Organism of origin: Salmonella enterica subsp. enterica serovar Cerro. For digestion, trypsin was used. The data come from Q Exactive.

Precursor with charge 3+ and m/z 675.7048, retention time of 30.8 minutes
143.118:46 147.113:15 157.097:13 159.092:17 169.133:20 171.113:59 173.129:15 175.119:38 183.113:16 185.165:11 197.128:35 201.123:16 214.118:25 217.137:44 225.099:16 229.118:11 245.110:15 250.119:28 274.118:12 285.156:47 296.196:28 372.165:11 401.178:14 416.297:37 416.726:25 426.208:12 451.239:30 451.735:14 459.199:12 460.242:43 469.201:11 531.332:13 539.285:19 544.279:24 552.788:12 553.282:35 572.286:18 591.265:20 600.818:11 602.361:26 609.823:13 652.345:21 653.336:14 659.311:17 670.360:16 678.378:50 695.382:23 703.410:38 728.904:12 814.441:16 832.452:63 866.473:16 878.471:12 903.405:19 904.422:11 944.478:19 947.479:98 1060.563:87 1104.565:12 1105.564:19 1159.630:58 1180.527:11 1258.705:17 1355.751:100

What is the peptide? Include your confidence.
IGVGAGNTPVVIDETADIKR, high

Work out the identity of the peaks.
y12 at 1355.751; y8 at 947.479; y9 at 1060.563; y7 at 832.452; b2 at 171.113; y10 at 1159.630; y12++ at 678.378; GVGA internal at 285.156; a2 at 143.118; y6 at 703.410; y1 at 175.119; y3 at 416.297; PV internal at 197.128; PVV internal at 296.196; y5 at 602.361; GVG internal at 214.118; y7++ at 416.726; b8-H2O at 652.345; PV-CO internal at 169.133; y11 at 1258.705; b10 at 866.473; y15++ at 814.441; ID-CO internal at 201.123; GV internal at 157.097; y13++ at 728.904; y17++ at 878.471; ID internal at 229.118